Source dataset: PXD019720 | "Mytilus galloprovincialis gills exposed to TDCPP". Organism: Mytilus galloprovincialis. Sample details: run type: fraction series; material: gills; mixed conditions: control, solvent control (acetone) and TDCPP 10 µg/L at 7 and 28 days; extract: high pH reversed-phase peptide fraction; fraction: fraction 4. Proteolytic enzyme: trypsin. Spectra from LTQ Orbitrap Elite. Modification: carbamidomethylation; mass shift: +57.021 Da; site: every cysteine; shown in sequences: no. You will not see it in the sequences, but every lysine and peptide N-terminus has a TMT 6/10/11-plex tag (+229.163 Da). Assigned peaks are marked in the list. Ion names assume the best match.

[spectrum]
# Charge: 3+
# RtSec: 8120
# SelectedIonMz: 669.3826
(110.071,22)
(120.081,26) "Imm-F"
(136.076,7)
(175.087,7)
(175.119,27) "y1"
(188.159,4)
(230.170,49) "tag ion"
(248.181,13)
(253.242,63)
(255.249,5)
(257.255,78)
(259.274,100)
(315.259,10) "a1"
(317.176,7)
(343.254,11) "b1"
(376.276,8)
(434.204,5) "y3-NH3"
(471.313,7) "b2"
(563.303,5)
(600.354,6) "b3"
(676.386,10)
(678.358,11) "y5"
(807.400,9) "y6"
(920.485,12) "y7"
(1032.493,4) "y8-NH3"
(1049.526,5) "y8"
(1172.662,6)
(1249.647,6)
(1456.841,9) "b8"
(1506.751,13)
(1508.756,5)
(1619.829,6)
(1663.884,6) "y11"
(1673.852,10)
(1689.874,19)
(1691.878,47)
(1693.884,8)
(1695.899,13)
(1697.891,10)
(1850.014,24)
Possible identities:
* IQEKELEQVFER (prob. 0.99)
Formula: C84[13C]8H150N20[15N]2O27; Monoisotopic mass: 2005.1250 Da; Error: +0.5 ppm; Protein match: MICOS complex subunit MIC60 (MGAL_10B032260, A0A8B6F587); Residues the ladder does not order: V9-E11